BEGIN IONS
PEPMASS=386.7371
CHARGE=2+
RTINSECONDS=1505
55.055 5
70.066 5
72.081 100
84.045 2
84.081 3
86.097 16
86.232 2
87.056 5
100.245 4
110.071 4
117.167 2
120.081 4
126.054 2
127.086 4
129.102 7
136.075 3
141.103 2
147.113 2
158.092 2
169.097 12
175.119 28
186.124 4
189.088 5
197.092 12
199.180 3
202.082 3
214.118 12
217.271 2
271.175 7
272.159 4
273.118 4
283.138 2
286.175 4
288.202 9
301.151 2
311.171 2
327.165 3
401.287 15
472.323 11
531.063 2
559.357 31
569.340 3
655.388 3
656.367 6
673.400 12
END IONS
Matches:
1) VNSAILR (99%)
Mods: none; Calculated mass: 771.4603 Da; Precursor mass error: -0.8 ppm; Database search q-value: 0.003; Neutral mass: 771.460 Da; Order not shown by the fragments: none
Fragment assignments: 72.081 is imm. V, 86.097 is imm. L/I, 87.056 is imm. N, 158.092 is y(1)-NH3, 175.119 is y(1), 186.124 is a(2), 197.092 is b(2)-NH3, 202.082 is int. NS, 214.118 is b(2), 271.175 is y(2)-NH3, 272.159 is int. SAI, 273.118 is int. NSA, 283.138 is b(3)-H2O, 288.202 is y(2), 301.151 is b(3), 401.287 is y(3), 472.323 is y(4), 559.357 is y(5), 655.388 is y(6)-H2O, 656.367 is y(6)-NH3, 673.400 is y(6)

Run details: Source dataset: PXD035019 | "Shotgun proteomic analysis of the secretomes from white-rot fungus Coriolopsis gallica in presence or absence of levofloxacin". organism=Coriolopsis gallica. Sample conditions: strain: CLBE55 (BRFM 3473); material: culture supernatant (secretome); medium: M7 medium with 300 µM CuSO4. Proteolysis: trypsin. Acquisition instrument: Q Exactive HF.